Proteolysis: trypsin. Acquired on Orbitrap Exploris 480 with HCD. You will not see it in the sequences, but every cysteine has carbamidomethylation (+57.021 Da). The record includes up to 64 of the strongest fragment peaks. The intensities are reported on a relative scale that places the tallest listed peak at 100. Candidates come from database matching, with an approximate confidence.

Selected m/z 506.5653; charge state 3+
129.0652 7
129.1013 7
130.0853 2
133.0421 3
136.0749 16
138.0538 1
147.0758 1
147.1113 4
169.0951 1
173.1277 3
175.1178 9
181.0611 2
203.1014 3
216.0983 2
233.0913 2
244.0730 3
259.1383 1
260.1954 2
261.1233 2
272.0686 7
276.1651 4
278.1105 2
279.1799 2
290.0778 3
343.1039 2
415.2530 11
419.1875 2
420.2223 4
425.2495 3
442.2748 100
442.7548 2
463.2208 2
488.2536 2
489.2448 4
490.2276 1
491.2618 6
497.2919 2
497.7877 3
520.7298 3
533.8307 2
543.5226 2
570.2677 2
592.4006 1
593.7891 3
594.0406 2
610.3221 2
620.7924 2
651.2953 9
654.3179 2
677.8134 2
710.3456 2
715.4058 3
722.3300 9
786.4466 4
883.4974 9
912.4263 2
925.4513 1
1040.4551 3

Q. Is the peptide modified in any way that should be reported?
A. No, nothing to report.

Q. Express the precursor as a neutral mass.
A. 1516.674 Da, i.e. (m/z − 1.00728) × 3.

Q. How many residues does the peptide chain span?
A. 12 residues long.

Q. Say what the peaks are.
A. y1 +R (175.1178) | y3 +ED (419.1875) | y5 +YK (710.3456) | y7++ +SQ (463.2208) | y8 +D (1040.4551) | y8++ (520.7298) | y9++ +V (570.2677) | y10++ +T (620.7924) | y11++ +N (677.8134) | b2 +YN (278.1105) | Imm-Y (136.0749)

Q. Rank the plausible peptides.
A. YNTVDSQYKEDR (0.99)

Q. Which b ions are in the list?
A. b2.

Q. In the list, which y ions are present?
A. y1, y3, y5, y7, y8, y9, y10 and y11.

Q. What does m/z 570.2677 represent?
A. The identity of the m/z 570.2677 peak is y9++: the last 9 residues (VDSQYKEDR), charge 2+.

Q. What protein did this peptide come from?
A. Pre-RNA processing 21 (prp-21, G5ECL3), residues 369 to 380.